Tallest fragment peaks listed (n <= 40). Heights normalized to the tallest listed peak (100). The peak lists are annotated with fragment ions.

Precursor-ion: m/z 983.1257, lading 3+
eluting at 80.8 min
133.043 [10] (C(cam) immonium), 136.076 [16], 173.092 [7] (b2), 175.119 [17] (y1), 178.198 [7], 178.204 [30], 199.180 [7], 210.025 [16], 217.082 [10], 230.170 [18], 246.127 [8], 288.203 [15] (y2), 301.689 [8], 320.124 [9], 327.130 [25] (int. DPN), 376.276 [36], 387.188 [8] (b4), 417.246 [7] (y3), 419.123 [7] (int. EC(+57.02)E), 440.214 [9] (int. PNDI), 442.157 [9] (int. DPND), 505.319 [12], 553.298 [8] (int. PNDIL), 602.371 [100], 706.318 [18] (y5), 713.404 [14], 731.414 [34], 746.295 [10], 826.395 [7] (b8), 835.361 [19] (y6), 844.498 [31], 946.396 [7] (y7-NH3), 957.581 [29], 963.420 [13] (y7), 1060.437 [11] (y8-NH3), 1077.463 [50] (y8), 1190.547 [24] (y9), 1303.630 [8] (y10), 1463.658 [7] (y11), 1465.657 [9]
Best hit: ATVDPNDILSELSEC(+57.02)LINQEC(+57.02)EEIR, probability 99%
Elemental formula: C121H199N33O48S2
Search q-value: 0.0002
Protein match: Antiviral innate immune response receptor RIG-I (Rigi, Q6Q899)
Location: 116-140
Species: Mus musculus
Neutral mass: 2946.355 Da

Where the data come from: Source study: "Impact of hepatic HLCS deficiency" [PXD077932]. Sample species: Mus musculus. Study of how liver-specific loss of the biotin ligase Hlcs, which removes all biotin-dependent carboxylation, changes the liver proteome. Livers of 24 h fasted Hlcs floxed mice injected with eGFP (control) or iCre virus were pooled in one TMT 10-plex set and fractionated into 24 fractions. Sample details: run type: fraction series; material: liver; genotype: Hlcs floxed; time: 24 h fasted; tmt mix: eGFP-injected control and iCre-injected Hlcs liver knockout; fraction: 19. The protease here was trypsin. The instrument in this experiment was Orbitrap Fusion Lumos; ions were fragmented by HCD.